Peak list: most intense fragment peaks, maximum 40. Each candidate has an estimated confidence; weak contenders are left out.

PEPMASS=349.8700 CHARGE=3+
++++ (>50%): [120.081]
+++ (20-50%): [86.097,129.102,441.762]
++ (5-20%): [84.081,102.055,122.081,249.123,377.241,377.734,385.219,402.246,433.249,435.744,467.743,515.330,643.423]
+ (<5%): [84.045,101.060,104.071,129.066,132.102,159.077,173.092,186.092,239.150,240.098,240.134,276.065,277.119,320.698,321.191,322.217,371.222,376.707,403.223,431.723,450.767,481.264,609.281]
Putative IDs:
1. FEQKINRL 99%
Monoisotopic mass: 1046.5873 Da; Error: +0.8 ppm; Explained intensity: 71%; Bond coverage: 6 of 7; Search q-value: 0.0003; Protein: Pericentriolar material 1 protein (PCM1, Q15154); Residues: 655-662; Neutral mass: 1046.588 Da
Peak identities: imm. F = 120.081 | imm. L/I = 86.097 | y7-H2O++ = 441.762 | y4 = 515.330 | y3 = 402.246 | y6-NH3++ = 377.734 | a2 = 249.123 | y5 = 643.423 | y3-NH3 = 385.219 | imm. K-NH3 = 84.081 | imm. E = 102.055 | y7++ = 450.767 | imm. E-H2O = 84.045 | y5++ = 322.217 | b2 = 277.119 | y1 = 132.102

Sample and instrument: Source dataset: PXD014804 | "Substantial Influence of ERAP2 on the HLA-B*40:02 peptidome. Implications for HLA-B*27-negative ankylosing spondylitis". Derived from Homo sapiens. Sample details: strain: HMy2.C1R transfected with HLA-B*40:02; material: B lymphoblastoid cells; extract: HLA class I-bound peptides (W6/32 immunoaffinity, acid elution). Data were acquired on peptides that had not been treated with a protease. Data were collected with HCD fragmentation on Q Exactive.